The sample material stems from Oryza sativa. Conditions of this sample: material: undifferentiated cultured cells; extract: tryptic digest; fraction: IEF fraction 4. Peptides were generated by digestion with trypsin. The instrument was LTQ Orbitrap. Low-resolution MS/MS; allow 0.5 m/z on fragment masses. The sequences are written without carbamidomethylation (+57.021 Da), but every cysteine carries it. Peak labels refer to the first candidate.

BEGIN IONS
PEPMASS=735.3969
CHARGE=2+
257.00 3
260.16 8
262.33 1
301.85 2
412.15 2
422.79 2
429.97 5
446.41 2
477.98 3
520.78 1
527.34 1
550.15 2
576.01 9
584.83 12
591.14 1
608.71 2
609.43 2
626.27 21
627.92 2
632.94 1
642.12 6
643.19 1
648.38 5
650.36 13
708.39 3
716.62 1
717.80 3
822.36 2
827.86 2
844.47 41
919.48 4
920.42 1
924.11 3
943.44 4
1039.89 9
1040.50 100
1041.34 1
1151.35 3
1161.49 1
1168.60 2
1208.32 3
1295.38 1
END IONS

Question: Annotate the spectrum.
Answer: 648.38 is y6, 844.47 is y8 +PV, 943.44 is y9 +V, 1040.50 is y10 +P, 1168.60 is y11 +Q, 584.83 is y11 2+, 650.36 is y12 2+ +M, 626.27 is b6, 822.36 is b8 +PV, 576.01 is y11-H2O 2+, 412.15 is b4-H2O, 1041.34 is y10 isotope

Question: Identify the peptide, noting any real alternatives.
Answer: GIMQPVPVSDALSR
How sure: 0.99
Competing matches: -

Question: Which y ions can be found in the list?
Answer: y6, y8, y9, y10, y11 and y12.